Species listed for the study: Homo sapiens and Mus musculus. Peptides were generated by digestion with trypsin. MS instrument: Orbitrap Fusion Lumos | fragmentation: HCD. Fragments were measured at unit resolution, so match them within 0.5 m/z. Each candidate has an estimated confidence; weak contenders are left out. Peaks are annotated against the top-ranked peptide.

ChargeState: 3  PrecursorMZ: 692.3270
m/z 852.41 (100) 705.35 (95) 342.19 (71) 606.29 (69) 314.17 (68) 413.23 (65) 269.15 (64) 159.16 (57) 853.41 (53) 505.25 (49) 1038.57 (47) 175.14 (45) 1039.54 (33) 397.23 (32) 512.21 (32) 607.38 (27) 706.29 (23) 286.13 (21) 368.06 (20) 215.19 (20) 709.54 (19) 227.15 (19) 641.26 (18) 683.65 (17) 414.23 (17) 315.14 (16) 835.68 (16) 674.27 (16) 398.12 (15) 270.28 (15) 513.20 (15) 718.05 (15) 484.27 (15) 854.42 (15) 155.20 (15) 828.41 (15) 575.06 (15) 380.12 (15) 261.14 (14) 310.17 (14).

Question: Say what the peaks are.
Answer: 175.14 -> y1 +R, 505.25 -> y5, 606.29 -> y6 +T, 705.35 -> y7 +V, 852.41 -> y8 +F, 1038.57 -> y9 +W, 718.05 -> y13++, 342.19 -> b2 +C[Nethylmaleimide]I, 413.23 -> b3 +A, 512.21 -> b4 +V, 641.26 -> b5 +E, 314.17 -> a2, 484.27 -> a4, 159.16 -> W immonium, 414.23 -> b3 13C, 607.38 -> y6 13C, 706.29 -> y7 13C, 853.41 -> y8 13C, 1039.54 -> y9 13C

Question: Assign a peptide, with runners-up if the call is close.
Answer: {"C[Nethylmaleimide]IAVEPGNQWFVTGSADR": "99%"}

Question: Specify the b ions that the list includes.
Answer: b2, b3, b4 and b5.

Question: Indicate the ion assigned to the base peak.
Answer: m/z 852.41 is identified as y8, representing the last 8 residues (FVTGSADR), charge 1+.